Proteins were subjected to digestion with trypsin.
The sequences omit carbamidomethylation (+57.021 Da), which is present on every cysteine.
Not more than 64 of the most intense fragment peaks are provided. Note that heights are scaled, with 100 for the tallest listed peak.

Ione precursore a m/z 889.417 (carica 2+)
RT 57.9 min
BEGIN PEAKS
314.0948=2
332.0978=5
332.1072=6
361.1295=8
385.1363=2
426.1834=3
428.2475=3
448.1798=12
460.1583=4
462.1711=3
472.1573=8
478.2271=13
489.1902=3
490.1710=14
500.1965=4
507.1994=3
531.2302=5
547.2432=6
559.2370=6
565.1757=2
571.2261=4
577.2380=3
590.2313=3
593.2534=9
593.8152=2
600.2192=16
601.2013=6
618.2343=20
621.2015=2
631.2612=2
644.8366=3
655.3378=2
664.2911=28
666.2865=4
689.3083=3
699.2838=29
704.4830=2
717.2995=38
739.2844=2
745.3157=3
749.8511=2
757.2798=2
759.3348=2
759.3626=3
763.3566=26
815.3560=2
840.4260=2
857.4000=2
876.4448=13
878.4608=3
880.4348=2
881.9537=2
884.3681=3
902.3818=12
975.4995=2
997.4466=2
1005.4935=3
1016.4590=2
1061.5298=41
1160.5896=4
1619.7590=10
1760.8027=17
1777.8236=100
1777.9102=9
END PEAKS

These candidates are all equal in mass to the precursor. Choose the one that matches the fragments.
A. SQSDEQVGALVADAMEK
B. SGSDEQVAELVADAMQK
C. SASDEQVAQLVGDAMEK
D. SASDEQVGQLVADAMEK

Candidate D.

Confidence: near certain
Labelled peaks: 314.0948 (internal-SDE-H2O), 332.1072 (internal-SDE), 361.1295 (b4), 472.1573 (b5-H2O), 478.2271 (y4), 490.1710 (b5), 593.2534 (y5), 600.2192 (b6-H2O), 601.2013 (b6-NH3), 618.2343 (b6), 644.8366 (y12^2), 664.2911 (y6), 689.3083 (a7), 699.2838 (b7-H2O), 717.2995 (b7), 757.2798 (b8-NH3), 763.3566 (y7), 876.4448 (y8), 884.3681 (b9-H2O), 902.3818 (b9), 997.4466 (b10-H2O), 1061.5298 (y10), 1160.5896 (y11), 1619.7590 (y15), 1777.8236 (p)